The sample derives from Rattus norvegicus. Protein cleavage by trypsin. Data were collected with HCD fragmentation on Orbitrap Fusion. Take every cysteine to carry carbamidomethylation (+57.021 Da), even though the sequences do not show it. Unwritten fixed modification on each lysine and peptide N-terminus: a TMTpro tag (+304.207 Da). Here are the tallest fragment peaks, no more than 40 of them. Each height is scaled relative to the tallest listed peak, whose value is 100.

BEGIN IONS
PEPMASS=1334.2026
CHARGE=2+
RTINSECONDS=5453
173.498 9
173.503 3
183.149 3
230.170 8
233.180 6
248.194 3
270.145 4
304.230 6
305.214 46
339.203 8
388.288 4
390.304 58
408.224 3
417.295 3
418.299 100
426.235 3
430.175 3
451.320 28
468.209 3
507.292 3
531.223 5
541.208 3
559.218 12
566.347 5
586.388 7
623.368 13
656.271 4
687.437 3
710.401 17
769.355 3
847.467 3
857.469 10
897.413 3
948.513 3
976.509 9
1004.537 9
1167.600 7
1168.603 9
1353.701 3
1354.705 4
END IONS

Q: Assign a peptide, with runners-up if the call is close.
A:
1. IPATCEPIQSVYFFSGDK | 0.99

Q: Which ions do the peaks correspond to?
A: int. PAT (270.15) | tag ion (305.21) | int. PIQ (339.20) | a1 (390.30) | b1 (418.30) | int. PIQS (426.24) | int. PATC (430.18) | y1 (451.32) | int. PATCE (559.22) | y2 (566.35) | b3 (586.39) | y3 (623.37) | int. PATCEP (656.27) | b4 (687.44) | y4 (710.40) | b5 (847.47) | y5 (857.47) | a6 (948.51) | b6 (976.51) | y6 (1004.54) | y7 (1167.60) | y7 isotope (1168.60) | y9 (1353.70) | y9 isotope (1354.71)

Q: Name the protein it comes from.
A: Aa1018 (Vtn, Q7TQ11), residues 439 to 456.